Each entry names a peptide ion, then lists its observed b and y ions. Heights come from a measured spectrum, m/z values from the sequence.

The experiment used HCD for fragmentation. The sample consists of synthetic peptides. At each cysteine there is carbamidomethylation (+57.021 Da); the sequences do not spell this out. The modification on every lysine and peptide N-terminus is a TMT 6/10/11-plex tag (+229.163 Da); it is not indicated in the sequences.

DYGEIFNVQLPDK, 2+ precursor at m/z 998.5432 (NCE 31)
345.197 = 19% b1
376.276 = 87% y1
565.282 = 10% b3
588.355 = 100% y3
694.325 = 37% b4
701.440 = 21% y4
807.409 = 36% b5
829.498 = 21% y5
928.567 = 12% y6
954.477 = 20% b6
1042.609 = 13% y7
1068.520 = 26% b7
1167.588 = 23% b8
1189.678 = 16% y8
1295.647 = 25% b9
1408.731 = 17% b10

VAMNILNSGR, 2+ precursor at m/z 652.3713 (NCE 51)
175.119 = 51% y1
232.140 = 13% y2
319.172 = 15% y3
329.239 = 71% b1
400.276 = 97% b2
433.215 = 9% y4
531.316 = 68% b3
546.299 = 8% y5
645.359 = 100% b4
659.383 = 2% y6
758.443 = 6% b5
773.426 = 3% y7
904.467 = 1% y8
975.504 = 2% y9

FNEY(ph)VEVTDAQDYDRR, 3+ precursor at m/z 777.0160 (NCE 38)
166.114 = 100% y2++
175.119 = 53% y1
223.627 = 4% y3++
305.159 = 74% y4++
331.220 = 39% y2
362.672 = 8% y5++
377.239 = 17% b1
426.702 = 5% y6++
446.247 = 2% y3
462.220 = 82% y7++
491.282 = 14% b2
519.734 = 8% y8++
570.257 = 10% y9++
609.310 = 8% y4
619.792 = 15% y10++
620.324 = 50% b3
684.313 = 6% y11++
724.337 = 4% y5
733.847 = 4% y12++
863.354 = 33% b4
923.433 = 6% y7
962.422 = 23% b5
976.905 = 2% y15++
1038.460 = 7% y8
1091.465 = 35% b6
1139.508 = 3% y9
1190.533 = 6% b7
1406.608 = 6% b9

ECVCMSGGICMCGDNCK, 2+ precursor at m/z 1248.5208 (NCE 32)
359.213 = 32% b1
376.276 = 21% y1
519.243 = 39% b2
536.306 = 31% y2
618.312 = 46% b3
650.349 = 100% y3
765.376 = 13% y4
778.343 = 44% b4
822.398 = 40% y5
909.383 = 55% b5
982.428 = 46% y6
996.415 = 46% b6
1053.437 = 19% b7
1110.458 = 44% b8
1113.469 = 27% y7
1223.542 = 59% b9
1273.500 = 74% y8
1383.573 = 27% b10
1386.584 = 15% y9
1443.605 = 21% y10
1500.626 = 49% y11
1514.613 = 15% b11
1587.659 = 50% y12
1674.644 = 10% b12
1718.699 = 16% y13
1846.692 = 32% b14
1878.730 = 25% y14

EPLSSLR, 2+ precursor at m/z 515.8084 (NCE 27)
175.119 = 79% y1
288.203 = 7% y2
359.213 = 100% b1
569.350 = 10% b3
656.382 = 10% b4
672.404 = 59% y6
743.414 = 21% b5
856.498 = 21% b6

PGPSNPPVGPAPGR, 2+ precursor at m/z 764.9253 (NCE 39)
175.119 = 26% y1
232.140 = 5% y2
327.223 = 3% b1
329.193 = 29% y3
384.244 = 42% b2
400.230 = 4% y4
424.243 = 3% y9++
497.283 = 14% y5
554.305 = 25% y6
568.329 = 16% b4
653.373 = 4% y7
682.372 = 100% b5
750.426 = 16% y8
779.425 = 11% b6
847.478 = 81% y9
876.478 = 2% b7
961.521 = 9% y10
975.546 = 11% b8
1032.568 = 16% b9
1048.553 = 3% y11
1145.606 = 18% y12
1200.657 = 6% b11
1202.628 = 13% y13

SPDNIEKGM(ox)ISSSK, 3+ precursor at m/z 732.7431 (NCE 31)
317.202 = 100% b1
376.276 = 17% y1
463.308 = 13% y2
529.282 = 84% b3
550.340 = 19% y3
621.858 = 44% b7++
637.372 = 48% y4
643.325 = 9% b4
650.369 = 20% b8++
656.389 = 44% y8++
720.910 = 22% y9++
723.887 = 31% b9++
750.456 = 18% y5
756.409 = 9% b5
777.452 = 8% y10++
780.429 = 20% b10++
823.945 = 8% b11++
834.474 = 47% y11++
885.452 = 18% b6
910.977 = 5% b13++
940.514 = 47% y13++
954.513 = 8% y7

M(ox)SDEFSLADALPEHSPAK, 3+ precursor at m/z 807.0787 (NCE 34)
376.276 = 13% y1
377.206 = 2% b1
384.732 = 25% y5++
447.313 = 5% y2
449.253 = 3% y6++
497.780 = 70% y7++
544.366 = 100% y3
554.322 = 8% y8++
579.265 = 5% b3
589.840 = 10% y9++
631.398 = 51% y4
647.354 = 1% y10++
708.307 = 7% b4
768.457 = 13% y5
855.376 = 11% b5
894.919 = 3% b14++
897.499 = 5% y6
938.435 = 4% b15++
942.408 = 16% b6
994.552 = 48% y7
1055.492 = 3% b7
1107.636 = 2% y8
1126.529 = 3% b8
1241.556 = 9% b9
1293.700 = 1% y10
1312.593 = 11% b10
1425.677 = 9% b11

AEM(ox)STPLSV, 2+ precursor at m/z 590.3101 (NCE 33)
118.086 = 6% y1
205.118 = 43% y2
301.207 = 2% b1
318.202 = 3% y3
415.255 = 26% y4
430.250 = 6% b2
516.303 = 2% y5
577.285 = 16% b3
664.317 = 15% b4
765.365 = 100% b5
975.502 = 22% b7

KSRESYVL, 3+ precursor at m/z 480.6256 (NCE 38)
132.102 = 53% y1
231.170 = 16% y2
294.218 = 5% b1++
337.734 = 3% b2++
394.234 = 18% y3
415.784 = 5% b3++
523.822 = 44% b5++
605.353 = 100% b6++
654.887 = 18% b7++
853.441 = 3% y7
1209.699 = 1% b6

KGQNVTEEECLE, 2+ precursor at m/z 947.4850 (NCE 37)
148.060 = 8% y1
261.145 = 13% y2
421.175 = 5% y3
543.837 = 65% b6++
587.428 = 25% b1
608.359 = 98% b7++
644.450 = 8% b2
672.880 = 100% b8++
737.401 = 87% b9++
817.416 = 22% b10++
886.551 = 42% b4
985.620 = 17% b5
1086.667 = 10% b6
1215.710 = 13% b7
1344.752 = 8% b8
1473.795 = 6% b9

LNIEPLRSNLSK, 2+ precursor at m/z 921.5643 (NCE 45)
343.254 = 52% b1
376.276 = 27% y1
457.297 = 100% b2
463.308 = 18% y2
570.381 = 35% b3
572.356 = 5% y8++
576.392 = 9% y3
690.435 = 9% y4
699.424 = 57% b4
777.467 = 15% y5
796.477 = 10% b5
909.561 = 6% b6
1143.705 = 17% y8

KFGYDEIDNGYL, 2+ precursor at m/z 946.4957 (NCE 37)
132.102 = 1% y1
295.165 = 8% y2
587.428 = 20% b1
599.829 = 97% b6++
656.371 = 18% b7++
713.885 = 100% b8++
734.497 = 6% b2
770.906 = 23% b9++
791.518 = 4% b3
799.417 = 21% b10++
954.581 = 4% b4
1069.608 = 21% b5
1198.651 = 14% b6
1311.735 = 3% b7
1426.762 = 3% b8
1540.805 = 1% b9